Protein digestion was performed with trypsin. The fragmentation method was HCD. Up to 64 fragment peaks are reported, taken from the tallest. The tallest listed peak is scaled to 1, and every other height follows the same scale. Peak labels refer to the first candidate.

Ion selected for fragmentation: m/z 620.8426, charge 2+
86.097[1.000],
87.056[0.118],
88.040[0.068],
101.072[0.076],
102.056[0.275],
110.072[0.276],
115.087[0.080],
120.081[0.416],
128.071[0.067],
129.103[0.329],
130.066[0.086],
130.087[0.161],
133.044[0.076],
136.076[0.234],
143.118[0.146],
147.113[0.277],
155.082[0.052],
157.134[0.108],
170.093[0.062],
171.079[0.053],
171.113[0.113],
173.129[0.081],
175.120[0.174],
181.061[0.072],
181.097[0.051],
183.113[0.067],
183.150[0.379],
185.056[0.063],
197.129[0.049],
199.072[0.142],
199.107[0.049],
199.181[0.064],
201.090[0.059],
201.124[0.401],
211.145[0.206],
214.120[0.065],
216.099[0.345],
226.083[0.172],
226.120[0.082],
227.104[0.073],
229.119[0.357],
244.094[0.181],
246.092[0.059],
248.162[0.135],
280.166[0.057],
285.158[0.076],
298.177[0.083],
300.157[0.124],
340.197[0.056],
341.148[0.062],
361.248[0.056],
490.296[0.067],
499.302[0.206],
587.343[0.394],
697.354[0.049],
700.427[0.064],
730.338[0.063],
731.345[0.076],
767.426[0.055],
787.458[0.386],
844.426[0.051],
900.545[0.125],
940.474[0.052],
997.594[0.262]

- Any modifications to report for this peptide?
  No, there is none to report.

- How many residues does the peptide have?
  11 residues long.

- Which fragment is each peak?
  147.113: y1 +K
248.162: y2 +T
361.248: y3 +L
490.296: y4 +E
587.343: y5 +P
700.427: y6 +L
787.458: y7 +S
900.545: y8 +L
997.594: y9 +P
499.302: y9^2
244.094: b2 +NE
341.148: b3 +P
129.103: y1-H2O
130.087: y1-NH3
226.083: b2-H2O
87.056: a1
216.099: a2
173.129: internal LS-CO
183.113: internal LS-H2O
183.150: internal PL-CO
199.107: internal EP-CO
201.124: internal LS
211.145: internal PL
227.104: internal EP
280.166: internal PLS-H2O
298.177: internal PLS
86.097: immonium L/I
102.056: immonium E

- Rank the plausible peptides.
  NEPLSLPELTK
Confidence: 99%

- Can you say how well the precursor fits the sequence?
  By calculation the m/z is 620.8428, which means an error of -0.3 ppm.